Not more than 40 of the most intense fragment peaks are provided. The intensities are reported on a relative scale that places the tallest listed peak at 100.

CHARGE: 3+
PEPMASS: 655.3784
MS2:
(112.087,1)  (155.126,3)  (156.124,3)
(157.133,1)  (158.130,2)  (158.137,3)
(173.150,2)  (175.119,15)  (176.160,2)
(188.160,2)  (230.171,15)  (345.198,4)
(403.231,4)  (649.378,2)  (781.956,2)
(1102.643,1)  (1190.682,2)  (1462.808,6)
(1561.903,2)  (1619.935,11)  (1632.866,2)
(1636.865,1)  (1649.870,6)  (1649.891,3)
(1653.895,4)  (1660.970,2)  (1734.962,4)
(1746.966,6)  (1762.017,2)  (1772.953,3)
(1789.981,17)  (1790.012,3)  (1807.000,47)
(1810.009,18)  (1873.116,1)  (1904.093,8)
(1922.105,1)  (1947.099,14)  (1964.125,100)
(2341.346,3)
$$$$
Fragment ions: 112.09 is R-NH3 immonium; 175.12 is y1; 230.17 is tag ion; 345.20 is b1; 403.23 is y3; 649.38 is precursor-H2O+++; 1102.64 is y7; 1561.90 is b7; 1619.94 is y9; 1660.97 is b8; 1762.02 is a9; 1790.01 is b9; 1964.13 is precursor
Best candidate: (+229.16)-DC(+57.02)K(+229.16)VNK(+229.16)EVER [strong, 90%]
Elemental formula: C75[13C]12H149N20[15N]3O25S
Calculated mass: 1963.1129 Da
Matched intensity: 50%
Bonds covered: 5 of 9
Taxon: Homo sapiens
Order not fixed by the main ion series: C2-K3, V4-E7

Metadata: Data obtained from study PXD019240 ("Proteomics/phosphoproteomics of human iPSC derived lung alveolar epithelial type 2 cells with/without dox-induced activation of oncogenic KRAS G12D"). The material is from Homo sapiens. Sample conditions: strain: iPSC line with NKX2-1 GFP and SFTPC tdTomato reporters; material: iPSC-derived alveolar epithelial type 2 cells; genotype: doxycycline-inducible KRAS G12D in AAVS1; extract: whole proteome; tmt mix: doxycycline vs vehicle. The digest was prepared with trypsin. Recorded on Q Exactive HF-X. These are deconvoluted peaks, so an ion of higher charge, the precursor included, can appear at its 1+ m/z.